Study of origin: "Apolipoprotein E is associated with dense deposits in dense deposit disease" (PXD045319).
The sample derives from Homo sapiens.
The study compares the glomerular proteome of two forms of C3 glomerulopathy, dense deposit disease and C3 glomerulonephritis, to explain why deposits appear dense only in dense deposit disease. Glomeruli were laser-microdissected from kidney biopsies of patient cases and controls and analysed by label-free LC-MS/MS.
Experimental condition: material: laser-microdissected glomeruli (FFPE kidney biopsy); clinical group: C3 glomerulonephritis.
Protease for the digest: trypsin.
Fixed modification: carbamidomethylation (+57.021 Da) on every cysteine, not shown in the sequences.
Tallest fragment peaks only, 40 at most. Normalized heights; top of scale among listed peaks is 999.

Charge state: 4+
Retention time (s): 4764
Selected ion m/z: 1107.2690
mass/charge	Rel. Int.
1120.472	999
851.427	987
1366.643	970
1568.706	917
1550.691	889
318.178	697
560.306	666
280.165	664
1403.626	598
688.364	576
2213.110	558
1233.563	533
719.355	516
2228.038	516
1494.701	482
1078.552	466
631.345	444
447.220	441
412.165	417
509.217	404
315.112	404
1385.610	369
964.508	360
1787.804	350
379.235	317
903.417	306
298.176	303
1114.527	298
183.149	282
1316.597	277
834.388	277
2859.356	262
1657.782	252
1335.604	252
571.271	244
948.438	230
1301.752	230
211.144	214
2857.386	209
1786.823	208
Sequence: CGPPPPIDNGDITSFPLSVYAPASSVEYQCQNLYQLEGNK
Estimated probability: 99%
Mods: only the fixed ones | Calculated mass: 4425.0570 Da | Matched intensity: 83% | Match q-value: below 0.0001 | Observed mass: 4425.047 Da
Annotated peaks: 183.149 is int. PI-CO, 211.144 is int. PI, 280.165 is int. PLS-H2O, 298.176 is int. PLS, 315.112 is b3, 318.178 is y3, 412.165 is b4, 447.220 is y4, 509.217 is b5, 560.306 is y5, 571.271 is int. PASSVE, 631.345 is int. PLSVYA, 688.364 is y6, 719.355 is b7, 834.388 is b8, 851.427 is y7, 964.508 is y8, 1078.552 is y9, 1114.527 is y19++, 1120.472 is b11, 1233.563 is b12, 1316.597 is b13-H2O, 1366.643 is y11, 1403.626 is b14-H2O, 1494.701 is y12, 1550.691 is b15-H2O, 1568.706 is b15, 1657.782 is y13, 1786.823 is y14, 2228.038 is y19